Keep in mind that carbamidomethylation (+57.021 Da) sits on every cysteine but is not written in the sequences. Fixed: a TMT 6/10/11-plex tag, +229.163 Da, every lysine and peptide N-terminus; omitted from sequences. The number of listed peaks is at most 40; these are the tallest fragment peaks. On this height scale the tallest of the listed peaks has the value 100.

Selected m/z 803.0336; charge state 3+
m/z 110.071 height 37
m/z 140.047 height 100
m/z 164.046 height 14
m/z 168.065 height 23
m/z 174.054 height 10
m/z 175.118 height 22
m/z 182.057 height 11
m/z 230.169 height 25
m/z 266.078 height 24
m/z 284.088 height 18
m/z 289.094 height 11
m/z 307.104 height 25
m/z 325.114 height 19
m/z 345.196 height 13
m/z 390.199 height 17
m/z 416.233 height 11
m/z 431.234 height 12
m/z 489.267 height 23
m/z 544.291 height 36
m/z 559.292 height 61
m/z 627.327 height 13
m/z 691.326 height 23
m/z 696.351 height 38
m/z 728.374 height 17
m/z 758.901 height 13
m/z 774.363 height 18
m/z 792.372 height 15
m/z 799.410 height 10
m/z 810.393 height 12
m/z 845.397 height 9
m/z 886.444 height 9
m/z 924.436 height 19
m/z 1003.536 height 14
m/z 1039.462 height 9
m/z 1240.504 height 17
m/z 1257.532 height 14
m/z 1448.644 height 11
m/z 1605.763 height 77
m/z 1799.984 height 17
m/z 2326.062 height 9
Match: DAQM(ox)TASSIW(diox)DNNHGAANAR (90%)
Modified residues: oxidation on M4 and dioxidation on W10; Chemical formula: C94[13C]4H152N31[15N]O37S; Share of listed intensity explained: 50%; Cleavages seen: 13 of 19; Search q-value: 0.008; Precursor neutral mass: 2406.079 Da; Residues the ladder does not order: A6-I9, G15-A16, A17-A19
Assigned peaks:
ion	m/z
H immonium	110.07
y1	175.12
cleaved tag	230.17
b1	345.20
b2	416.23
y4	431.23
b3	544.29
y6	559.29
b4-CH4SO	627.33
b4	691.33
y7	696.35
b5-CH4SO	728.37
b5-H2O	774.36
b5	792.37
b6-CH4SO	799.41
y8	810.39
b6-H2O	845.40
b7-CH4SO	886.44
y9	924.44
y10	1039.46
y11-NH3	1240.50
y11	1257.53

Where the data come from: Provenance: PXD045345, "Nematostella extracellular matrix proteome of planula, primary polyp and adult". Source organism: Nematostella vectensis. Sample conditions: material: decellularized mesoglea (extracellular matrix). The protein sample was treated with trypsin for digestion. Mass spectrometer: Q Exactive.